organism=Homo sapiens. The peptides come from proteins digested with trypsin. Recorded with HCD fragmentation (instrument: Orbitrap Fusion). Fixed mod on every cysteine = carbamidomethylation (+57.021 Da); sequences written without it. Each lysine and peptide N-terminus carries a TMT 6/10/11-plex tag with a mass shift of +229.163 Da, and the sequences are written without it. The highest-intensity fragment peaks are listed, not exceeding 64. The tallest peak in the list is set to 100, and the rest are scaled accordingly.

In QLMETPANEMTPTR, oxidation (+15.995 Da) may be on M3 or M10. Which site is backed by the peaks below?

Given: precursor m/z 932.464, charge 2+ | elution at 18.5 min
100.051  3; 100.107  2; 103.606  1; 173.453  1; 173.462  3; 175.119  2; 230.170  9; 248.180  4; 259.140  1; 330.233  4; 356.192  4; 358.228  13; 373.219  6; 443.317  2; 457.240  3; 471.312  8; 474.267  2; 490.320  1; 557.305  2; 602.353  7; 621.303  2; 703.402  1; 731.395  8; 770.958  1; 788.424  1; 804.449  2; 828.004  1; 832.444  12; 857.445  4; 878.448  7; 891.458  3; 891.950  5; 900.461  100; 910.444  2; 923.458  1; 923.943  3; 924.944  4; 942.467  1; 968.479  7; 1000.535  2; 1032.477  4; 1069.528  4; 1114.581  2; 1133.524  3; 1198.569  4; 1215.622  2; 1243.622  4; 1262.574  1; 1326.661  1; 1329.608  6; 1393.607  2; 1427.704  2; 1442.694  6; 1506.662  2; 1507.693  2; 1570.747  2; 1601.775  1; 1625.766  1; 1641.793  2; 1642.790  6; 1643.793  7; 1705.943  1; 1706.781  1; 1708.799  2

The modification is placed on M10, which gives QLMETPANEM[Oxidation]TPTR. Agreement with b3+ at 602.353, b4+ at 731.395 and b5+ at 832.444 is found for M10 but not for M3.

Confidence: 99%
Annotation: y1+ = 175.119 | y3+ = 373.219 | y4+ = 474.267 | y5+ = 621.303 | y9+ = 1032.477 | y10+ = 1133.524 | y11+ = 1262.574 | y12+ = 1393.607 | b1+ = 358.228 | b2+ = 471.312 | b3+ = 602.353 | b4+ = 731.395 | b5+ = 832.444 | b7+ = 1000.535 | b8+ = 1114.581 | b9+ = 1243.622 | y2-NH3+ = 259.140 | y3-NH3+ = 356.192 | y4-NH3+ = 457.240 | y5-CH4SO+ = 557.305 | y9-CH4SO+ = 968.479 | y10-CH4SO+ = 1069.528 | y11-CH4SO+ = 1198.569 | y12-CH4SO+ = 1329.608 | y13-CH4SO+ = 1442.694 | b10-CH4SO+ = 1326.661 | b11-CH4SO+ = 1427.704 | b12-H2O+ = 1570.747 | a1+ = 330.233 | a2+ = 443.317 | a4+ = 703.402 | a5+ = 804.449 | a9+ = 1215.622 | precursor-CH4SO++ = 900.461 | precursor-H2O++ = 923.458 | precursor-NH3++ = 923.943 | cleaved tag = 230.170